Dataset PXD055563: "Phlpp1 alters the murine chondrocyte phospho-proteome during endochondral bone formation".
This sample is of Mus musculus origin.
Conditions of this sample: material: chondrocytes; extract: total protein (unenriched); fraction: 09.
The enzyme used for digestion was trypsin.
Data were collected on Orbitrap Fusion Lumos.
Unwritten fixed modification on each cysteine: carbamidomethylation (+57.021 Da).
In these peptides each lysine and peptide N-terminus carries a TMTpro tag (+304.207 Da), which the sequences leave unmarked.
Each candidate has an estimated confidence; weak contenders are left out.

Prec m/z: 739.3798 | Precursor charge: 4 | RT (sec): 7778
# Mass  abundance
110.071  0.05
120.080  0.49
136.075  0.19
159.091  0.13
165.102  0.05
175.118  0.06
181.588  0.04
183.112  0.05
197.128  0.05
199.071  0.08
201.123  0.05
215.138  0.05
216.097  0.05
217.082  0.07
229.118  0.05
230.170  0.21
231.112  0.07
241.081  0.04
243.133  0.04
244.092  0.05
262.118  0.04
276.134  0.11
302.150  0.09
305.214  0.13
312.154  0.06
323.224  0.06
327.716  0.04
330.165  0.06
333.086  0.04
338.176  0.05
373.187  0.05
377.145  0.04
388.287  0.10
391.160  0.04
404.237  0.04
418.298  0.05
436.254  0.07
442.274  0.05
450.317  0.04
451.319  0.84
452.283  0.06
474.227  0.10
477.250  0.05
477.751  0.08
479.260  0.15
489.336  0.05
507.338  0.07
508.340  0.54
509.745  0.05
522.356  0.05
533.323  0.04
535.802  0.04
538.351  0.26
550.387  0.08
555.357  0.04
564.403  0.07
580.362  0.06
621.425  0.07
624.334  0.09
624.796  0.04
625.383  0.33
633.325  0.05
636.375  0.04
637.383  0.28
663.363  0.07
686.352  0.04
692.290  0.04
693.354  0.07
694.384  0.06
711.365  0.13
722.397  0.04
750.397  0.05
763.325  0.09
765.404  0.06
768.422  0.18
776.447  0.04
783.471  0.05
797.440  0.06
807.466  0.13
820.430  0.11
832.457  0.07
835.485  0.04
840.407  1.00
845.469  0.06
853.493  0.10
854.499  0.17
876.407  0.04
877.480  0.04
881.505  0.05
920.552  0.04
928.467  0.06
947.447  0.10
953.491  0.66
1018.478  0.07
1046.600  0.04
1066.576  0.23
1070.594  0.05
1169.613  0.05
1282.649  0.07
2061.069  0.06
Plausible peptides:
1) MSTSELISELFNDCGLLDSSK (prob. 0.99)
Modified residues: only the fixed ones
Formula: C114[13C]14H210N26[15N]4O44S2
Calculated mass: 2953.4910 Da
Error: -0.3 ppm
Matched intensity: 48%
Species: Mus musculus
Marked peaks:
120.08  imm. F
183.11  int IS-H2O
199.07  int SE-H2O
201.12  int IS
215.14  int EL-CO
217.08  int SE
229.12  int LD
243.13  int EL
262.12  int FN
305.21  tag ion
312.15  int SEL-H2O
330.17  int SEL
333.09  int DCG
377.15  int FND
436.25  b1+
451.32  y1+
538.35  y2+
624.33  b3+
625.38  y3+
693.35  b4-H2O+
711.37  b4+
722.40  y4-H2O+
835.49  y5-H2O+
840.41  b5+
853.49  y5+
953.49  b6+
1066.58  b7+
1282.65  b9+